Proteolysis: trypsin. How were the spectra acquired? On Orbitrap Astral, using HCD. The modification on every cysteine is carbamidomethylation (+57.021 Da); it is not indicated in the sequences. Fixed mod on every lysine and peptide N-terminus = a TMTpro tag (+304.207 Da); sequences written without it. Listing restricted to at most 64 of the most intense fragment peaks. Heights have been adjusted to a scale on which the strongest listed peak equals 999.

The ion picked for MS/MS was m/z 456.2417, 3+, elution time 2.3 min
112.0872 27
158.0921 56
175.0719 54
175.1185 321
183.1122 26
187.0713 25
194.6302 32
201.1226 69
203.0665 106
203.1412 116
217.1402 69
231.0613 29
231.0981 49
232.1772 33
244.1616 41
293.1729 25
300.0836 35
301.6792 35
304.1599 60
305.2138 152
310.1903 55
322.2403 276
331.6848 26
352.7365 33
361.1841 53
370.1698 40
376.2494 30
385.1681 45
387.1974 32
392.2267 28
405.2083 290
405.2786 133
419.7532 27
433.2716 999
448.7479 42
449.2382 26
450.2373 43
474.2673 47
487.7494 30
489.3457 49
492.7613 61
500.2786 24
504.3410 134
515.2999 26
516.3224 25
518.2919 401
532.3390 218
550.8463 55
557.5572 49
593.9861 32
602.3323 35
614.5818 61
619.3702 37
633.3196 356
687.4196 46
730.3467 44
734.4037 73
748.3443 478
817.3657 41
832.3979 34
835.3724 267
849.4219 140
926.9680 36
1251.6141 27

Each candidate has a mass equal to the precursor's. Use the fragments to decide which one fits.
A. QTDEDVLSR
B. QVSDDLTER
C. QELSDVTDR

QVSDDLTER, choice B.

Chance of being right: 0.99
Peaks accounted for:
- b1, 433.2716
- y6, 748.3443
- y4, 518.2919
- y5, 633.3196
- y1, 175.1185
- y3, 405.2083
- y7, 835.3724
- b2, 532.3390
- whole tag, 305.2138
- b5, 849.4219
- a2, 504.3410
- a1, 405.2786
- SD internal, 203.0665
- b4, 734.4037
- y2, 304.1599
- y1-NH3, 158.0921
- SD-CO internal, 175.0719
- TE internal, 231.0981
- precursor-H2O^3, 450.2373
- y7-H2O, 817.3657
- b3, 619.3702
- b5-NH3, 832.3979
- y3-H2O, 387.1974
- DD internal, 231.0613
- imm(R-NH3), 112.0872
- y4-H2O, 500.2786